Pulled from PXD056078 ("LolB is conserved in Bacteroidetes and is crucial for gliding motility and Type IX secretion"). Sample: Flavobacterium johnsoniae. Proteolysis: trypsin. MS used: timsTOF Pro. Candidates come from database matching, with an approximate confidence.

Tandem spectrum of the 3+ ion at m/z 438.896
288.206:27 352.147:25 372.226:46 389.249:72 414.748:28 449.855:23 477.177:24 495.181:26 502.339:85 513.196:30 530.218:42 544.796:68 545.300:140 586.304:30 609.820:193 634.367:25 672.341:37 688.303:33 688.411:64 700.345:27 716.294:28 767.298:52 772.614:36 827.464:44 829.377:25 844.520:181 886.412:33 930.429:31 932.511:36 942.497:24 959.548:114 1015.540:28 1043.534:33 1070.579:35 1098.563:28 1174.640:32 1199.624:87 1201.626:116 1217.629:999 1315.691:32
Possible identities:
1) PEEDRWITLR (confidence 99%)
Calculated monoisotopic mass: 1313.6728 Da | Matched intensity: 59% | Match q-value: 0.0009 | Protein match: Large ribosomal subunit protein bL28 (rpmB, A5F9Z1) | Position in protein: 41-50 | Measured neutral mass: 1313.666 Da | Peptide ends: one end was not made by the enzyme | Stretches of unproven order: L9-R10
Annotation: 1217.629: y9 | 844.520: y6 | 959.548: y7 | 1199.624: y9-H2O | 502.339: y4 | 389.249: y3 | 544.796: y8++ | 688.411: y5 | 372.226: y3-NH3 | 1070.579: y8-H2O | 288.206: y2 | 942.497: y7-NH3